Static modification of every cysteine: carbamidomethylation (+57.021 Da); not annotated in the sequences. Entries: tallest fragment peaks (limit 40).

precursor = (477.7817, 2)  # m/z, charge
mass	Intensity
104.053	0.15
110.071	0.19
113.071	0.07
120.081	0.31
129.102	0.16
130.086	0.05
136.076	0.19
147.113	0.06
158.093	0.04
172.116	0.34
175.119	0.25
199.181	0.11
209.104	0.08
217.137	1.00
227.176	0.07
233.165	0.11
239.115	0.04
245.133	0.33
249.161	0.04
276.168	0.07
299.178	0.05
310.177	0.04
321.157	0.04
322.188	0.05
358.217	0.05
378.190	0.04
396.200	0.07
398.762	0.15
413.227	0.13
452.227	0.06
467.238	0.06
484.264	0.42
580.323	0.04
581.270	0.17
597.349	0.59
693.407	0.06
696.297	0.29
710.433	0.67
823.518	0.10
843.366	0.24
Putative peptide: MIILAHTR (0.99)
Modified residues: none | Monoisotopic mass: 953.5481 Da | Mass error: +0.8 ppm | Bond coverage: 7 of 7 | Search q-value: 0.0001 | Observed mass: 953.549 Da | Stretches of unproven order: none
Labelled peaks:
mz,ion
175.119,y1+
276.168,y2+
413.227,y3+
484.264,y4+
597.349,y5+
299.178,y5++
710.433,y6+
823.518,y7+
245.133,b2+
358.217,b3+
158.093,y1-NH3+
396.200,y3-NH3+
467.238,y4-NH3+
580.323,y5-NH3+
693.407,y6-NH3+
217.137,a2+
199.181,internal II-CO
209.104,internal AH
227.176,internal II
239.115,internal HT
322.188,internal LAH
104.053,imm. M
110.071,imm. H
Likely co-fragmented peptide: IFDENYR (2+, m/z 478.73): y3+ 452.227, y4+ 581.270, y5+ 696.297, y6+ 843.366

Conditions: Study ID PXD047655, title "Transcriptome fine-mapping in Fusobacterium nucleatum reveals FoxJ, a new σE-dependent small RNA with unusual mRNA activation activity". Species of origin: Fusobacterium nucleatum subsp. nucleatum ATCC 23726. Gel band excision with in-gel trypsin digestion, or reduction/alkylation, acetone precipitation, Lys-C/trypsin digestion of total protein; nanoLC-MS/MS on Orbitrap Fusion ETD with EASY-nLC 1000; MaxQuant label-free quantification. Sample conditions: strain: ATCC 23726; material: cells; genome: NZ_CP028109.1. Enzymatic digestion was performed using trypsin. Instrument: Orbitrap Fusion; fragmentation: HCD.